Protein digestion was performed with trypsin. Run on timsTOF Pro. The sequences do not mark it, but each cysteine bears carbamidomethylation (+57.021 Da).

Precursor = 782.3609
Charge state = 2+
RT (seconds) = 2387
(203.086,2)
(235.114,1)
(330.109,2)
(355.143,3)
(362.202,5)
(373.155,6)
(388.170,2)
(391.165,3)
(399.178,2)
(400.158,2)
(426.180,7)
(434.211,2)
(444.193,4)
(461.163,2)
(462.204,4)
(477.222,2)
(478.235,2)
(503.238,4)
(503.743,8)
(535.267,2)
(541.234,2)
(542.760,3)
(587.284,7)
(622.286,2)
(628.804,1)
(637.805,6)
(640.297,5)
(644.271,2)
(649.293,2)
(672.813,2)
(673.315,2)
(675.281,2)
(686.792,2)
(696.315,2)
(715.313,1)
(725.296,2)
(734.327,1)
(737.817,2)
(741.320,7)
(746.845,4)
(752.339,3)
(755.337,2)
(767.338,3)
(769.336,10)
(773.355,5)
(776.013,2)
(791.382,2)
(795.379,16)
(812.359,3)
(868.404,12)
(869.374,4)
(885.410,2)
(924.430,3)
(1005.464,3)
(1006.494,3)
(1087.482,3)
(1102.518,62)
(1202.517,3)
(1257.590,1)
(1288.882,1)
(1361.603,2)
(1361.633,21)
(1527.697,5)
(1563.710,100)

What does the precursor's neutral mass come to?
The neutral mass is 1562.707 Da, from (m/z − 1.00728) × 2.

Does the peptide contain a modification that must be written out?
None.

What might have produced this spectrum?
AMSTAPHVEYDAGSK
Probability: 99%

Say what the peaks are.
203.086 b2, 362.202 y4, 373.155 b4-H2O, 391.165 b4, 444.193 b5-H2O, 462.204 b5, 477.222 y5, 503.238 y9^2, 541.234 b6-H2O, 542.760 y10-H2O^2, 587.284 y11^2, 622.286 y6-H2O, 628.804 y12-H2O^2, 637.805 y12^2, 640.297 y6, 672.813 y13-NH3^2, 673.315 y13-NH3^2 13C, 696.315 b7, 741.320 int. PHVEYD, 746.845 y14^2, 769.336 y7, 773.355 precursor-H2O^2, 795.379 b8, 868.404 y8, 924.430 b9, 1005.464 y9, 1087.482 b10, 1102.518 y10, 1202.517 b11, 1257.590 y12-NH3, 1361.633 y13, 1563.710 precursor

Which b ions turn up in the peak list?
b2, b4, b5, b7, b8, b9, b10 and b11.